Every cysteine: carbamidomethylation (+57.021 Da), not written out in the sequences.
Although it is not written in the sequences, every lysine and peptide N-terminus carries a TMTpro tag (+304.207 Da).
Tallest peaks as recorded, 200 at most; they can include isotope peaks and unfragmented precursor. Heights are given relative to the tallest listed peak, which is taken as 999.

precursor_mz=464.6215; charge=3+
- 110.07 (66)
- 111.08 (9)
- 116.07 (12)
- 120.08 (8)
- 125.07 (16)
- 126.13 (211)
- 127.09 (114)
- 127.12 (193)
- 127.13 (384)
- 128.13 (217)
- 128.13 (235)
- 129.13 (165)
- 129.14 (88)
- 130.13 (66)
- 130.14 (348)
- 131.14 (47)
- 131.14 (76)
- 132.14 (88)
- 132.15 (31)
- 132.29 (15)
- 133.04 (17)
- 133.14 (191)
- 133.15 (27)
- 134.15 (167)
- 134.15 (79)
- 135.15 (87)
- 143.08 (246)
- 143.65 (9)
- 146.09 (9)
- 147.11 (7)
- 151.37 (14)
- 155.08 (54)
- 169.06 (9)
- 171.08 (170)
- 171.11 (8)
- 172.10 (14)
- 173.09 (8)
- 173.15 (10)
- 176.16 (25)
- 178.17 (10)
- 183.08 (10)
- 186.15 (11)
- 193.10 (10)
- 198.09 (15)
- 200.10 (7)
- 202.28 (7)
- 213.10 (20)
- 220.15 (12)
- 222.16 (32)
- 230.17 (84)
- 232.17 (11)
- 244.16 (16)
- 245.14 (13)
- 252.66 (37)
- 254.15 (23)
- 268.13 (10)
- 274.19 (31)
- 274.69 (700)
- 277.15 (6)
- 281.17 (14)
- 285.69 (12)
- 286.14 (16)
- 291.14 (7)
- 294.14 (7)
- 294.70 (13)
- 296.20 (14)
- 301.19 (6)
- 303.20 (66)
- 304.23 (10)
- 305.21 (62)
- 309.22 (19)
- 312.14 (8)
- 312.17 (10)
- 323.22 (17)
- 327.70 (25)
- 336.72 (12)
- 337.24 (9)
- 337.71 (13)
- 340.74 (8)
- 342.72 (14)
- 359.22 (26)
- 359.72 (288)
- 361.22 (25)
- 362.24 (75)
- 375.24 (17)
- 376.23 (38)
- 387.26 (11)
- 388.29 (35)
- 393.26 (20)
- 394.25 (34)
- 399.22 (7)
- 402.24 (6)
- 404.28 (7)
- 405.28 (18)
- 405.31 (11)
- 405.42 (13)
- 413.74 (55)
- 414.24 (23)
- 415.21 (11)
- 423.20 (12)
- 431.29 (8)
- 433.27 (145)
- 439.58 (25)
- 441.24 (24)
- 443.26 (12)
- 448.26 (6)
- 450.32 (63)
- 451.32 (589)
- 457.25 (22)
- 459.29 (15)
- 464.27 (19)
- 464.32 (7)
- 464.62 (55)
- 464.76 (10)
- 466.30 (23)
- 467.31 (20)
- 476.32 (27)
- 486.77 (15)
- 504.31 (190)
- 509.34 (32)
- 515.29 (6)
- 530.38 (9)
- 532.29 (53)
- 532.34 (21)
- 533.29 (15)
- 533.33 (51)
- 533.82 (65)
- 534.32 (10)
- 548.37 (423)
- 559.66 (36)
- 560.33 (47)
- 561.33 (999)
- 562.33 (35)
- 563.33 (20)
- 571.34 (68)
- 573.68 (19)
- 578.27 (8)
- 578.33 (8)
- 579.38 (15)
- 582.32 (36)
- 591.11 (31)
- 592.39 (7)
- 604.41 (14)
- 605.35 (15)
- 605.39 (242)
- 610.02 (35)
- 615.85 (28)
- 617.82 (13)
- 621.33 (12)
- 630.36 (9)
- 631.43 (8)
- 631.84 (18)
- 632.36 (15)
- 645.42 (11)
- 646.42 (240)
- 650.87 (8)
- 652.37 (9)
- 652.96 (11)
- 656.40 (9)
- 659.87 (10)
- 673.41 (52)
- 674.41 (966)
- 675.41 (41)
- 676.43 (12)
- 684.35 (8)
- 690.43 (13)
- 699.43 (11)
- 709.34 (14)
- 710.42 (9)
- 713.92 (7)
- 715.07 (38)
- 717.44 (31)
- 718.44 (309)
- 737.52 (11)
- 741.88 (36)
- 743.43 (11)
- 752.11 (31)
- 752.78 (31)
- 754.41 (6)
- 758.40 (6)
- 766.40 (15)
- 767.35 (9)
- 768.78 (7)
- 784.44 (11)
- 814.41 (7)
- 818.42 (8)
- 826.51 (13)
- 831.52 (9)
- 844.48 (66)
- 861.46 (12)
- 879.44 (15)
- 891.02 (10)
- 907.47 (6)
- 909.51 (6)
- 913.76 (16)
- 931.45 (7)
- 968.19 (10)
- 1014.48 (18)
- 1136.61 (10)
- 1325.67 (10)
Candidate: GAAGLP(ox)GPK (confidence 90%)
Modified residues: oxidation on P6; Explained intensity: 77%; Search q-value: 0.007; Protein match: Collagen alpha-1(I) chain (COL1A1, P02452); Protein positions: 734-742; Organism: Homo sapiens
Assigned peaks:
* 126.13 = reporter ion
* 127.09 = GP-CO internal
* 127.12 = reporter ion
* 127.13 = reporter ion
* 128.13 = reporter ion
* 128.13 = reporter ion
* 129.13 = reporter ion
* 129.14 = reporter ion
* 130.13 = reporter ion
* 130.14 = reporter ion
* 131.14 = reporter ion
* 131.14 = reporter ion
* 132.14 = reporter ion
* 132.15 = reporter ion
* 133.14 = reporter ion
* 133.15 = reporter ion
* 134.15 = reporter ion
* 134.15 = reporter ion
* 135.15 = reporter ion
* 143.08 = AA internal
* 155.08 = GP internal
* 171.08 = P(ox)G internal
* 171.11 = GL internal
* 200.10 = AAG internal
* 274.69 = y2^2+
* 303.20 = y3^2+
* 305.21 = tag ion
* 359.72 = y4^2+
* 362.24 = b1
* 405.28 = a2
* 433.27 = b2
* 451.32 = y1
* 464.62 = p^3+
* 476.32 = a3
* 504.31 = b3
* 533.33 = a4
* 548.37 = y2
* 561.33 = b4
* 562.33 = b4 isotope
* 605.39 = y3
* 646.42 = a5
* 656.40 = b5-H2O
* 674.41 = b5
* 675.41 = b5 isotope
* 718.44 = y4
* 831.52 = y5
* 844.48 = b7

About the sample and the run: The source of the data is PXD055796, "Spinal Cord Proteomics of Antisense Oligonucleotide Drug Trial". The sample was taken from Homo sapiens. Digested with trypsin. Spectra were recorded on Orbitrap Astral using HCD fragmentation.